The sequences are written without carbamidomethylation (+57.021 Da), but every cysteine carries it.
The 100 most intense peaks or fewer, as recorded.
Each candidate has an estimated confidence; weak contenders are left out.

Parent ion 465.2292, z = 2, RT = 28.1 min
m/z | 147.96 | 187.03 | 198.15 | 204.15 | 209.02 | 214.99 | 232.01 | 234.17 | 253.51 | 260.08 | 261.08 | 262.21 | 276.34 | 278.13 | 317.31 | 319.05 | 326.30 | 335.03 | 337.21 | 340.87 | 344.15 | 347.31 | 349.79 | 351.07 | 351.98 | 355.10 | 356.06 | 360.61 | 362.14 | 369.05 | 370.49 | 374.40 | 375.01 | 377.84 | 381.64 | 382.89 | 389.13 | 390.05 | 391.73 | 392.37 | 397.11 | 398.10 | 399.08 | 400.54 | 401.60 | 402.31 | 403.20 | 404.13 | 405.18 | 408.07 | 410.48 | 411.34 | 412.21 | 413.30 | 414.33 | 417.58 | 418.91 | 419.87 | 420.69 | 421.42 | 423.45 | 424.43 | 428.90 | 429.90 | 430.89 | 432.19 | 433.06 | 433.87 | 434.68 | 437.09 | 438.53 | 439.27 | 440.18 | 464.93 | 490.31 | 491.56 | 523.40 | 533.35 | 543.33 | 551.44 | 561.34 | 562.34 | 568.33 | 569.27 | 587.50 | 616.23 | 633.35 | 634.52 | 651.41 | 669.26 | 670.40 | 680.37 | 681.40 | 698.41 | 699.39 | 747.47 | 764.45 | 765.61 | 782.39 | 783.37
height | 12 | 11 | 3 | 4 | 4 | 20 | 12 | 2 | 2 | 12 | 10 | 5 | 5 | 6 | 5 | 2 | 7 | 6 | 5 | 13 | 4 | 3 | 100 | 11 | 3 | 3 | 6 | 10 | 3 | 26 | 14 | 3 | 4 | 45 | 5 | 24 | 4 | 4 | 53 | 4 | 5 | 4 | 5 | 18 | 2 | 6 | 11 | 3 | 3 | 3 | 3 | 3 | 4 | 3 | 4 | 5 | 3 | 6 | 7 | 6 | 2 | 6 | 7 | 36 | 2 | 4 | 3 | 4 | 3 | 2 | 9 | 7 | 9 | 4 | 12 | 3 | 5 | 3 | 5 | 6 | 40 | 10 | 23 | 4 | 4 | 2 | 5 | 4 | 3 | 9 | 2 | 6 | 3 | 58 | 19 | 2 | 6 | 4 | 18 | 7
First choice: ACHAKTLE
Est. probability: 0.99
Explained intensity: 51%; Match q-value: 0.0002; Protein's organism: Schizosaccharomyces pombe; Order not shown by the fragments: none
Fragment annotation:
* 147.96 = y1
* 204.15 = a2
* 232.01 = b2
* 349.79 = y6++
* 351.07 = b3-H2O
* 351.98 = b3-H2O isotope
* 362.14 = y3
* 369.05 = b3
* 391.73 = b7++
* 429.90 = y7++
* 440.18 = b4
* 490.31 = y4
* 543.33 = y5-H2O
* 561.34 = y5
* 562.34 = y5 isotope
* 568.33 = b5
* 569.27 = b5 isotope
* 669.26 = b6
* 670.40 = b6 isotope
* 698.41 = y6
* 699.39 = y6 isotope
* 764.45 = b7-H2O
* 765.61 = b7-H2O isotope
* 782.39 = b7
* 783.37 = b7 isotope

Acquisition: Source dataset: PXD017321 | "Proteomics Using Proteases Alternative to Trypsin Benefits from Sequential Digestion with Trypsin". The sample material stems from Schizosaccharomyces pombe OY26. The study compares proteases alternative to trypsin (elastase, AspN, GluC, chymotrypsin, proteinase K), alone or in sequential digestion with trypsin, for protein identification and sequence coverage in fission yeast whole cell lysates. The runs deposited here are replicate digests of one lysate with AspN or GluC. Conditions of this sample: strain: oy26; material: whole cell lysate; extract: in-gel digest with GluC. Enzyme used for proteolysis: Glu-C. Spectra were recorded on LTQ Orbitrap Elite using CID fragmentation. MS2 resolution: low (0.5 m/z tolerance).